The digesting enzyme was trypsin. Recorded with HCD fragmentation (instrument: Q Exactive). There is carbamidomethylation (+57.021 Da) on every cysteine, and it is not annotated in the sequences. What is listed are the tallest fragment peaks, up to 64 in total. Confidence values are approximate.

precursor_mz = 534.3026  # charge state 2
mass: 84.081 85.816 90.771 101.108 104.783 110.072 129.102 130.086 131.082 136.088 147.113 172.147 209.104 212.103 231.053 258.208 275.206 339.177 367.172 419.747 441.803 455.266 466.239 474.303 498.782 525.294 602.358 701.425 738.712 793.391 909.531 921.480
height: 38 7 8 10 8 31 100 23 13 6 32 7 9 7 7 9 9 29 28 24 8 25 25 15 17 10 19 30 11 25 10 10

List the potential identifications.
ASAHVQAGAKK
Probability correct: 99%

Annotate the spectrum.
147.113 [y1] | 275.206 [y2] | 474.303 [y5] | 602.358 [y6] | 701.425 [y7] | 419.747 [y8++] | 909.531 [y9] | 455.266 [y9++] | 498.782 [y10++] | 367.172 [b4] | 466.239 [b5] | 793.391 [b9] | 921.480 [b10] | 129.102 [y1-H2O] | 130.086 [y1-NH3] | 212.103 [b3-H2O] | 131.082 [a2] | 339.177 [a4] | 525.294 [prec-H2O++] | 209.104 [internal-AH] | 84.081 [immonium K-NH3] | 101.108 [immonium K] | 110.072 [immonium H]